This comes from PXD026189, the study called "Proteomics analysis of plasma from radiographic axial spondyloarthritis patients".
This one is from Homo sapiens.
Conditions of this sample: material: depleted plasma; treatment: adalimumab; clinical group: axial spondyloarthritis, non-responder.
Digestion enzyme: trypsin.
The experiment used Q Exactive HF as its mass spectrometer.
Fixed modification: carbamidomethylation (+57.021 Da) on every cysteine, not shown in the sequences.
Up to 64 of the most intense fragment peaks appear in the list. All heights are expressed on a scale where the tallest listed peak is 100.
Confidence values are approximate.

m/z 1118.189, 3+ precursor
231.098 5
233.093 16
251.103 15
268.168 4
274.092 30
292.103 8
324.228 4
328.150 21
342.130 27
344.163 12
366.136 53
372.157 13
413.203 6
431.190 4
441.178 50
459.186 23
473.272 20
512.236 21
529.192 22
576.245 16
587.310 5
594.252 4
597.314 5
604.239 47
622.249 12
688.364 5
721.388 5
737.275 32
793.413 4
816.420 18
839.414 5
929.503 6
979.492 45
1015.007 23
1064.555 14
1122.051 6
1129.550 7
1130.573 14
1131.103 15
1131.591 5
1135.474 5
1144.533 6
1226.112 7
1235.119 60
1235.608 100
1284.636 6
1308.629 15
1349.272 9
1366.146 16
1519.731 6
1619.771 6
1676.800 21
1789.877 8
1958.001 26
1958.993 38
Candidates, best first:
1. [-17.0265]-QPYSYDFPEDVAPALGTSFSHMLGATNPTQK (confidence 99%)
Modifications: cyclisation to pyroglutamate on the N-terminus | Formula: C151H218N36O49S | Calculated monoisotopic mass: 3351.5394 Da | Explained intensity: 66% | Backbone bonds with an ion: 18 of 30 | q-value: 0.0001 | Species: Homo sapiens | Order not fixed by the main ion series: Q1-Y3, P8-E9, P13-A14, T17-F19, S20-M22, G24-A25, P28-K31
Fragment matches:
473.272 → y4
587.310 → y5
688.364 → y6
816.420 → y8
929.503 → y9
1284.636 → y12
1619.771 → y15
1676.800 → y16
1789.877 → y17
1958.001 → y19
979.492 → y19(2+)
1015.007 → y20(2+)
1064.555 → y21(2+)
1122.051 → y22(2+)
1235.119 → y24(2+)
1308.629 → y25(2+)
1366.146 → y26(2+)
372.157 → b3
459.186 → b4
622.249 → b5
737.275 → b6
1226.112 → y24-H2O(2+)
441.178 → b4-H2O
604.239 → b5-H2O
344.163 → a3
431.190 → a4
594.252 → a5
233.093 → int YS-H2O
251.103 → int YS
342.130 → int PED
512.236 → int PEDVA
529.192 → int YSYD
1958.993 → y19 isotope